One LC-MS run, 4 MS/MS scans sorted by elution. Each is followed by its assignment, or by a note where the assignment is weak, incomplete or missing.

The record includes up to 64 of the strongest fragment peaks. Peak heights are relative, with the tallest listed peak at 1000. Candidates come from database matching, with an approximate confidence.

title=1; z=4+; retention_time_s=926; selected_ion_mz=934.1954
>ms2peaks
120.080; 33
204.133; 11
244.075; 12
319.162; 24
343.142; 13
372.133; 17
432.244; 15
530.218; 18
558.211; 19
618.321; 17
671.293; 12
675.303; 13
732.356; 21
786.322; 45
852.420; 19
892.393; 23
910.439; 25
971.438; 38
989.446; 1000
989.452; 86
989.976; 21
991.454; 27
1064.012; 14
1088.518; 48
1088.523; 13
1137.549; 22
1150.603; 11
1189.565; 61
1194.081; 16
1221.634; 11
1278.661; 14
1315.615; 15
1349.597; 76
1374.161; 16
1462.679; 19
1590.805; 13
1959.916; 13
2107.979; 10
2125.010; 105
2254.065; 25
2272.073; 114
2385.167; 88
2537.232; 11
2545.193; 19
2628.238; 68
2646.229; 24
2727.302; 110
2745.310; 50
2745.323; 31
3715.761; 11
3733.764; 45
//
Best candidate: HTKPGILSMANAGPNTN[+0.9840]GSQFFIC[+57.0215]TVPC[+57.0215]NWLDGK
Estimated probability: 0.80
Fragment ions: 204.133 y2+, 319.162 y3+, 432.244 y4+, 618.321 y5+, 892.393 y7+, 989.452 y8+, 1088.518 y9+, 1189.565 y10+, 1349.597 y11+, 675.303 y11++, 1462.679 y12+, 1150.603 b11+, 1221.634 b12+, 1278.661 b13+, 1590.805 b16+, 2125.010 b21+, 2272.073 b22+, 2385.167 b23+, 2545.193 b24+, 2646.229 b25+, 2745.310 b26+, 971.438 y8-H2O+, 1959.916 b20-H2O+, 2107.979 b21-NH3+, 2254.065 b22-H2O+, 2628.238 b25-H2O+, 2727.302 b26-H2O+, 3733.764 precursor+, 372.133 int PC[+57.0215]N, 558.211 int PC[+57.0215]NW, 671.293 int PC[+57.0215]NWL, 786.322 int PC[+57.0215]NWLD, 120.080 imm F

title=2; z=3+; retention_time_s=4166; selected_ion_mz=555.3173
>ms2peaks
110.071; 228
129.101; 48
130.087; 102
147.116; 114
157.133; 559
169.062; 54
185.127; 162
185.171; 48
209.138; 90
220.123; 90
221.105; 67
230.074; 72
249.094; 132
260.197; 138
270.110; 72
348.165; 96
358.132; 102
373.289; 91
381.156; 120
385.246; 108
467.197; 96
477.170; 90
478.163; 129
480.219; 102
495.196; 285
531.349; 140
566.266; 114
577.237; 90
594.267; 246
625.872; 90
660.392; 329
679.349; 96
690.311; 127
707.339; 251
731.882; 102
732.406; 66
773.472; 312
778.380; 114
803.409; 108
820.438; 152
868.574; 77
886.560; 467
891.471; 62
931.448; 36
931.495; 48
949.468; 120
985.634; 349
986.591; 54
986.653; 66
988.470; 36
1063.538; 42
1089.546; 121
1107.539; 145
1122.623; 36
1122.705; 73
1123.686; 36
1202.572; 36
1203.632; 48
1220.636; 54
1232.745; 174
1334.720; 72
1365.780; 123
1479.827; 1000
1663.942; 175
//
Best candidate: ALNDQHVLLEGTLLK
Estimated probability: 0.99
Fragment ions: 260.197 y2+, 531.349 y5+, 660.392 y6+, 773.472 y7+, 886.560 y8+, 985.634 y9+, 1122.705 y10+, 625.872 y11++, 1365.780 y12+, 1479.827 y13+, 185.127 b2+, 778.380 b7+, 891.471 b8+, 129.101 y1-H2O+, 130.087 y1-NH3+, 1232.745 y11-H2O+, 157.133 a2+, 1663.942 precursor+, 385.246 int GTLL, 480.219 int DQHV, 495.196 int NDQH, 110.071 imm H

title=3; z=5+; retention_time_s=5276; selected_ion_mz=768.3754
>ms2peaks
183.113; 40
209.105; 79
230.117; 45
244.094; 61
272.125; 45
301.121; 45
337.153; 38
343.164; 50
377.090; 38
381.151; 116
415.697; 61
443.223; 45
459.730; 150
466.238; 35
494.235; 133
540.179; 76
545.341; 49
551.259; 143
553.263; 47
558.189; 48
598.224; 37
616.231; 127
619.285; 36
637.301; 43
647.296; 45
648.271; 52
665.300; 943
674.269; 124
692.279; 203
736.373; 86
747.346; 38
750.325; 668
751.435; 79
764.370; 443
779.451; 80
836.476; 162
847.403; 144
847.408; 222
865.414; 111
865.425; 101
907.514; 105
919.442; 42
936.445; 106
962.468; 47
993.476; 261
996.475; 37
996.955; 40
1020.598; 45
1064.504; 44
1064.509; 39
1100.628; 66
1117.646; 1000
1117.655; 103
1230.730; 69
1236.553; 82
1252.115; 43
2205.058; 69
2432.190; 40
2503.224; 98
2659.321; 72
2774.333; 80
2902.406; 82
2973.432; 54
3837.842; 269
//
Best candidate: HAGDLGNVTAGADGVANINVTDC[+305.0682]HIPLAGPHSIIGR
Estimated probability: 0.85
Fragment ions: 545.341 y5+, 779.451 y7+, 836.476 y8+, 907.514 y9+, 1020.598 y10+, 1117.646 y11+, 1230.730 y12+, 996.475 y16++, 2205.058 y18+, 2432.190 y20+, 2503.224 y21+, 1252.115 y21++, 2659.321 y23+, 2774.333 y24+, 2902.406 y26+, 2973.432 y27+, 209.105 b2+, 381.151 b4+, 494.235 b5+, 551.259 b6+, 665.300 b7+, 764.370 b8+, 865.414 b9+, 936.445 b10+, 993.476 b11+, 1064.509 b12+, 1236.553 b14+, 1100.628 y11-NH3+, 647.296 b7-H2O+, 648.271 b7-NH3+, 747.346 b8-NH3+, 847.403 b9-H2O+, 459.730 b10-H2O++, 466.238 a5+, 637.301 a7+, 736.373 a8+, 3837.842 precursor+, 244.094 int AGD, 272.125 int DGV, 343.164 int GDLG

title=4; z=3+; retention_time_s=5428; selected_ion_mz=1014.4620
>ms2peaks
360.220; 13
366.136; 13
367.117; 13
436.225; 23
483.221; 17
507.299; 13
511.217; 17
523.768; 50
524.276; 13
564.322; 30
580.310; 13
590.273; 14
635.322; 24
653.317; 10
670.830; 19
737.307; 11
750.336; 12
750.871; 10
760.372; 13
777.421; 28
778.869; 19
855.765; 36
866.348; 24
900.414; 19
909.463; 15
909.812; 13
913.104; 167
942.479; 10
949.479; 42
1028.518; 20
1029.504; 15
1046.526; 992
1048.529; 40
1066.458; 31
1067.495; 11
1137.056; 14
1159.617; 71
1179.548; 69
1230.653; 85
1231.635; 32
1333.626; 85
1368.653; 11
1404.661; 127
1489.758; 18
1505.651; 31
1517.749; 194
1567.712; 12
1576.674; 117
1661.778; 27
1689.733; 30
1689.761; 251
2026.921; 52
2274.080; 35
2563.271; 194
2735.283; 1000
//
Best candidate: no peptide assigned

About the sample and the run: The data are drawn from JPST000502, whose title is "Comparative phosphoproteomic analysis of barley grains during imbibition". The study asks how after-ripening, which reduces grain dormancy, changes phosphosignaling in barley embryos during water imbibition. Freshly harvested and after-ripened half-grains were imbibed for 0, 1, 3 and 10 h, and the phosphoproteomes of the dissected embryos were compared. Embryos from imbibed half-grains were extracted in 8 M urea, digested with Lys-C and trypsin, and SDB-XC desalted. Phosphopeptides were enriched by HAMMOC titania tips and analysed by LC-MS/MS on a TripleTOF 5600. Sample details: organism: Hordeum vulgare; strain: Golden Promise; material: embryo; extract: phosphopeptide enrichment (HAMMOC, titania). The digestion used trypsin. The instrument in this experiment was TripleTOF 5600.